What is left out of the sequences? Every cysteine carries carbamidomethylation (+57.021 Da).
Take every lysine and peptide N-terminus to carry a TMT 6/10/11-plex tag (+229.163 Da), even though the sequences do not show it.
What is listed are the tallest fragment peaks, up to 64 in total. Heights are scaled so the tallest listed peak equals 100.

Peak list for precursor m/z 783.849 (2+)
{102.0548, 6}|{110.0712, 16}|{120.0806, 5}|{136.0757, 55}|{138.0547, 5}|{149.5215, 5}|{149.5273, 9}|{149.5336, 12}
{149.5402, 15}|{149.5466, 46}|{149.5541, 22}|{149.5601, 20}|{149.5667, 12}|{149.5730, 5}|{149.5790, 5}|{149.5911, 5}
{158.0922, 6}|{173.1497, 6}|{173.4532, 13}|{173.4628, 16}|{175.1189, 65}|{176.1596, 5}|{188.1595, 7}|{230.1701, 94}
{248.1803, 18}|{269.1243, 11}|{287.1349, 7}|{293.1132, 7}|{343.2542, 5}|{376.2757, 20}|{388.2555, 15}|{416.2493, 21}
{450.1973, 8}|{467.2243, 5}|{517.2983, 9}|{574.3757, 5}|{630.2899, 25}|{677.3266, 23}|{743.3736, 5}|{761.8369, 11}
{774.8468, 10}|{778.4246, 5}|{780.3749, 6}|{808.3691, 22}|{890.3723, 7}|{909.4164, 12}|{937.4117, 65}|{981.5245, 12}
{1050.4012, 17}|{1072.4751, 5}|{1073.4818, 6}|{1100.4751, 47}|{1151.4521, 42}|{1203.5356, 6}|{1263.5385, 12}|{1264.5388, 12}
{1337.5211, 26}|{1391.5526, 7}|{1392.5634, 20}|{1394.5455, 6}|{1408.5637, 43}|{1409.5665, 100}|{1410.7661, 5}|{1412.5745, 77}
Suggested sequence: WTCMEYYER
Confidence in the match: 0.99
Formula: C67[13C]4H100N15[15N]O20S2
Theoretical neutral mass: 1565.6846 Da
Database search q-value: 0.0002
Protein: TSC22 domain family protein 2 (TSC22D2, O75157)
Location: 180-188
Neutral mass: 1565.683 Da
Order not shown by the fragments: none
Peaks accounted for: 102.05 [imm E] | 136.08 [imm Y] | 158.09 [y1-NH3] | 175.12 [y1] | 230.17 [intact tag] | 287.13 [y2-NH3] | 388.26 [a1] | 416.25 [b1] | 450.20 [y3-NH3] | 467.22 [y3] | 517.30 [b2] | 630.29 [y4] | 677.33 [b3] | 774.85 [p-H2O^2+] | 780.37 [a4] | 808.37 [b4] | 890.37 [y6] | 909.42 [a5] | 937.41 [b5] | 1050.40 [y7] | 1072.48 [a6] | 1073.48 [a6 isotope] | 1100.48 [b6] | 1151.45 [y8] | 1263.54 [b7] | 1264.54 [b7 isotope]

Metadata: The sample was prepared from Homo sapiens. Experimental condition: material: sperm from semen; clinical group: normal. The protein sample was treated with trypsin for digestion. Mass spectrometer: Orbitrap Fusion. Fragmentation method: HCD.